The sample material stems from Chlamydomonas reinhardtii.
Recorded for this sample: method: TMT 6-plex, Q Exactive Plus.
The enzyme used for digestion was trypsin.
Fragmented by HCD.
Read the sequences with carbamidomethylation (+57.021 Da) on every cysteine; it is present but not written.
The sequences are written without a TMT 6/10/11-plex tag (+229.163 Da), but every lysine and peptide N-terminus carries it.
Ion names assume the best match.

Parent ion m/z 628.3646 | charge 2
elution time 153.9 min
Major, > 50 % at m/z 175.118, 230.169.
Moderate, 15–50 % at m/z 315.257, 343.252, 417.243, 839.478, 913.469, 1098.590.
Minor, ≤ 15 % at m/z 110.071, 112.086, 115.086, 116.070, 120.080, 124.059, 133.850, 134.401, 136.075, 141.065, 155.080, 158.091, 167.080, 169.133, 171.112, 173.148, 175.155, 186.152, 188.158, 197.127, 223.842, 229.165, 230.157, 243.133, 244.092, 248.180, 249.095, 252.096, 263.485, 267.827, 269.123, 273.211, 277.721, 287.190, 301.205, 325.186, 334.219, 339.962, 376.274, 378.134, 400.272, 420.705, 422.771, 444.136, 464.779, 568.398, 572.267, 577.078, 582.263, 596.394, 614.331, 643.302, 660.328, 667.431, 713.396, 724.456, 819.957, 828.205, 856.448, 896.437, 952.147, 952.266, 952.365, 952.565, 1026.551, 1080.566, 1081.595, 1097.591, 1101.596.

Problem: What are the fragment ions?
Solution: {"175.118": "y1", "417.243": "y3", "660.328": "y6", "856.448": "y8", "913.469": "y9", "343.252": "b1", "400.272": "b2", "596.394": "b4", "667.431": "b5", "724.456": "b6", "839.478": "b7", "952.565": "b8", "1081.595": "b9", "158.091": "y1-NH3", "572.267": "y5-NH3", "643.302": "y6-NH3", "896.437": "y9-NH3", "315.257": "a1", "568.398": "a4", "155.080": "internal GP", "169.133": "internal PV-CO", "171.112": "internal VA", "197.127": "internal PV", "243.133": "internal LE", "244.092": "internal AGD", "325.186": "internal GPVA", "112.086": "immonium R-NH3", "230.169": "tag ion"}

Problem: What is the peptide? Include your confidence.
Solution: IGPVAGDLER [almost certain]

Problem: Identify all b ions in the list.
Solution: b1, b2, b4, b5, b6, b7, b8 and b9.

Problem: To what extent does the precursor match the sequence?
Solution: A theoretical m/z of 628.3640 puts the error at +0.9 ppm.

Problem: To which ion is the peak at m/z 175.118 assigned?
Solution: The ion at m/z 175.118 is y1, corresponding to the last residue (R), charge 1+.